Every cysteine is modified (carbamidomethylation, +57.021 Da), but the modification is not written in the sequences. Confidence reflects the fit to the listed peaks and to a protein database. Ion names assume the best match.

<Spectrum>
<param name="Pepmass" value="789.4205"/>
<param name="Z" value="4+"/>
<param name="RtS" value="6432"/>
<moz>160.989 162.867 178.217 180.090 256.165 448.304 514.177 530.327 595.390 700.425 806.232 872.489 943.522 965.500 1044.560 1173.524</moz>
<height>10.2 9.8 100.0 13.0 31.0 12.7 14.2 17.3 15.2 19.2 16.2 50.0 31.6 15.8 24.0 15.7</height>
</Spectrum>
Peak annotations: 530.327 y(4) | 700.425 y(6) +GL | 872.489 y(8) +GD | 943.522 y(9) +A | 1044.560 y(10) +T | 256.165 b(3) +AAI
Best hit: AAIISAEGDSK(gg)AAELIANSLATAGDGLIELR
Posterior probability: 0.60
Measured neutral mass: 3153.653 Da

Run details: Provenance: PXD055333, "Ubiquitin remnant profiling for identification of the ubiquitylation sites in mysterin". Organism of origin: Homo sapiens. Conditions of this sample: strain: HEK293T; material: cells; genotype: mysterin wild type overexpression; extract: K-ε-GG ubiquitin remnant peptide enrichment. Enzyme: trypsin. Fragment spectra were generated by HCD and measured on Orbitrap Fusion Lumos.